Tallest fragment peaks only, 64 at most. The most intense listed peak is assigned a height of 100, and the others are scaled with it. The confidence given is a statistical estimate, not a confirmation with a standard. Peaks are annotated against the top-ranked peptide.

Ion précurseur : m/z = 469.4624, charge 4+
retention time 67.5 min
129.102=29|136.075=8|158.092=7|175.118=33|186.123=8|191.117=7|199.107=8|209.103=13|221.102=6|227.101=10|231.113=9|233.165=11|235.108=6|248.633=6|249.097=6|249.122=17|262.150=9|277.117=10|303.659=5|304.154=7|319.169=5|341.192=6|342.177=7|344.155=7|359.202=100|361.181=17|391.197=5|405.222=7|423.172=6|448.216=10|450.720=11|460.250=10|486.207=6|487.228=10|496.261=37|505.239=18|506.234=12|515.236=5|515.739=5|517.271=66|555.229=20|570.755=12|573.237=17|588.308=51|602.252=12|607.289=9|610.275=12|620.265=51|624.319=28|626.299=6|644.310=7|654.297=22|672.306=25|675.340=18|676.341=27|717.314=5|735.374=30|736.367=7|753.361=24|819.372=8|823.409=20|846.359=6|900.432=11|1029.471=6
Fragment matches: 158.09 [y1-NH3+], 175.12 [y1+], 186.12 [internal GK], 199.11 [internal PE-CO], 227.10 [internal PE], 248.63 [y4++], 249.12 [internal EF-CO], 262.15 [y2+], 277.12 [internal EF], 303.66 [y5-H2O++], 341.19 [y3-H2O+], 342.18 [y3-NH3+], 359.20 [y3+], 391.20 [internal KFD], 448.22 [internal GKFD], 450.72 [y7++], 487.23 [b5-H2O+], 496.26 [y4+], 505.24 [b5+], 506.23 [y8-H2O++], 515.24 [y8++], 515.74 [y8++ M+1], 570.76 [y9-H2O++], 602.25 [b6-H2O+], 607.29 [y5-NH3+], 620.27 [b6+], 624.32 [y5+], 717.31 [b7+], 753.36 [y6+], 846.36 [b8+], 900.43 [y7+], 1029.47 [y8+]
Peptide candidates:
1. DGGKFDPEEFEQHPSR (firm, 99%)
Calculated mass: 1873.8231 Da | Precursor mass error: -1.4 ppm | Explained intensity: 51% | Organism: Mytilus edulis

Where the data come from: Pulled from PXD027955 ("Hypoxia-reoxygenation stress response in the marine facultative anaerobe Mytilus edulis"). In terms of species, the sample is from Mytilus edulis. The peptides result from digestion with trypsin. What were the spectra measured on? Q Exactive.